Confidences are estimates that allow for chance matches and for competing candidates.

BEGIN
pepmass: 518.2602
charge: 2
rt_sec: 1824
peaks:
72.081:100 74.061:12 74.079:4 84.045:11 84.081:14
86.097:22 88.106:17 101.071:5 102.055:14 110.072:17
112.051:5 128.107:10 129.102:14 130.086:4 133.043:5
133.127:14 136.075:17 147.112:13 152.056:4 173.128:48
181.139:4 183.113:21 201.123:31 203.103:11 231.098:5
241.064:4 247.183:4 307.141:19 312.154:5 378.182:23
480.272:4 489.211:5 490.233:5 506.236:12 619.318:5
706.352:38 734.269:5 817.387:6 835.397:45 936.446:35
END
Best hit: VTESLQAC(+57.02)K
Confidence: toss-up
Lower-ranked matches: VTESIQAC(+57.02)K [toss-up]
The sequence fits with Ile and with Leu.
Measured neutral mass: 1034.506 Da
Peak assignments (best match): V immonium 72.08; T immonium 74.06; E-H2O immonium 84.05; K-NH3 immonium 84.08; L/I immonium 86.10; Q immonium 101.07; E immonium 102.06; y1-H2O 129.10; y1-NH3 130.09; C(cam) immonium 133.04; y1 147.11; a2 173.13; b2-H2O 183.11; b2 201.12; int. TE-CO 203.10; int. TE 231.10; y2 307.14; b3-H2O 312.15; y3 378.18; y4-NH3 489.21; y4 506.24; y5 619.32; y6 706.35; y7-H2O 817.39; y7 835.40; y8 936.45

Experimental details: The biological material was derived from Homo sapiens. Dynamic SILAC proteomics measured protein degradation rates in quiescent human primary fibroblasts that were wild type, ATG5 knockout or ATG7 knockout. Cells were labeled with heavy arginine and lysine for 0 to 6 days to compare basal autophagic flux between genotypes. Conditions of this sample: strain: HCA2-hTert; material: primary fibroblasts; genotype: wild type; treatment: heavy SILAC labeling (13C6 Arg, 13C6 Lys); time: 4 days of labeling; medium: SILAC MEM with 15% dialyzed FBS; setting: confluent quiescent culture; fraction: 3. These are HCD spectra.